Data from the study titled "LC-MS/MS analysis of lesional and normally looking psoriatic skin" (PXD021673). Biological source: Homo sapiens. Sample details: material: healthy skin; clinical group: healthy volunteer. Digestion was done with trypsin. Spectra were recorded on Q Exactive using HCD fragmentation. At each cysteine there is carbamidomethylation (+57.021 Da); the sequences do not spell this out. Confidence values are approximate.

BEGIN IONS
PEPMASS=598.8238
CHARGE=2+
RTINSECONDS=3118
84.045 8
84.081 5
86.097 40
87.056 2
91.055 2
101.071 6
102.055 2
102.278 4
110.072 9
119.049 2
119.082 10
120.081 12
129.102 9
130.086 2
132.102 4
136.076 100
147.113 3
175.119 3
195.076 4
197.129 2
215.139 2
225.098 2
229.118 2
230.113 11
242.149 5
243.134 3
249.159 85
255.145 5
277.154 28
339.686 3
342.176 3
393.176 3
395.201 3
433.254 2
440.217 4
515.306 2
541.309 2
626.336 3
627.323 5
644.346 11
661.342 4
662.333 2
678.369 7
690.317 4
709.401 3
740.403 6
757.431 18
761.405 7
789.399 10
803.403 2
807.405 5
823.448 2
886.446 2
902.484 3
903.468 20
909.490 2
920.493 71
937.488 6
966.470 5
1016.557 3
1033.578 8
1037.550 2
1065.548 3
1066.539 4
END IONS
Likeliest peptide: YLYLRNNQI
Conf.: near certain, 99%
Other possibilities: none found
Calculated monoisotopic mass: 1195.6350 Da
Precursor mass error: -1.6 ppm
Intensity explained: 73%
Backbone bonds with an ion: 8 of 8
From protein: Lumican (LUM, P51884)
Organism: Homo sapiens
Cleavage: one end was not made by the enzyme
Fragment ions:
132.102 y1+
644.346 y5+
757.431 y6+
920.493 y7+
1033.578 y8+
277.154 b2+
440.217 b3+
709.401 b5+
823.448 b6+
937.488 b7+
1065.548 b8+
242.149 y2-H2O+
243.134 y2-NH3+
627.323 y5-NH3+
740.403 y6-NH3+
903.468 y7-NH3+
1016.557 y8-NH3+
249.159 a2+
909.490 a7+
1037.550 a8+
433.254 int. YLR
84.045 immonium Q-NH3
86.097 immonium L/I
87.056 immonium N
101.071 immonium Q
136.076 immonium Y